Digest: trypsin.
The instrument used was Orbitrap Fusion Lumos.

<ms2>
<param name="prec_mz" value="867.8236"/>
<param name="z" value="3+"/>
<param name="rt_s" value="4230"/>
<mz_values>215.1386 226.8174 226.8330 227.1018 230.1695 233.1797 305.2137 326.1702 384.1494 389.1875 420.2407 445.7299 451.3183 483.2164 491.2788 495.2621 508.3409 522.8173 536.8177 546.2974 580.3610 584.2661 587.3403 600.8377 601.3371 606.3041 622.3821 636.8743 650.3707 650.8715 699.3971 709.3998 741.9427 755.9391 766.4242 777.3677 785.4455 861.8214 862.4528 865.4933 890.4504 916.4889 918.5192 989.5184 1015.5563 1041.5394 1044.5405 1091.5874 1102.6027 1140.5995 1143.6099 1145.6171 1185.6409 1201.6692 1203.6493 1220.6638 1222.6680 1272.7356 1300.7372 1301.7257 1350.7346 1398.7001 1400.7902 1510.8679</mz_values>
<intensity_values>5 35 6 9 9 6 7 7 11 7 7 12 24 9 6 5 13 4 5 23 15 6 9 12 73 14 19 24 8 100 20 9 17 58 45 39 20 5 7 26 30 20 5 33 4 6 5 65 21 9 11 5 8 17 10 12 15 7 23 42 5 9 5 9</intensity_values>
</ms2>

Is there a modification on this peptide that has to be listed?
Yes. Present: a TMTpro tag on the N-terminus, a TMTpro tag on K3 and a TMTpro tag on K15.

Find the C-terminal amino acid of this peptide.
K (lysine).

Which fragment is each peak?
451.3183 [y1], 580.3610 [y2], 709.3998 [y3], 766.4242 [y4], 865.4933 [y5], 1091.5874 [y7], 546.2974 [y7^2], 1301.7257 [y9], 1400.7902 [y10], 420.2407 [b1], 536.8177 [b4^2], 1201.6692 [b5], 601.3371 [b5^2], 1300.7372 [b6], 650.8715 [b6^2], 699.3971 [b7^2], 1510.8679 [b8], 755.9391 [b8^2], 918.5192 [b11^2], 1272.7356 [a6], 861.8214 [precursor-18^3], 227.1018 [PE internal], 326.1702 [EVP internal], 305.2137 [whole tag]

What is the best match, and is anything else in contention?
(+304.21)-DGK(+304.21)YEVPLPEVGEEK(+304.21) (confidence 0.99)

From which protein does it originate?
2-methylcitrate dehydratase (Bd2500, Q6MKA6), residues 261 to 275.

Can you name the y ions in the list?
y1, y2, y3, y4, y5, y7, y9 and y10.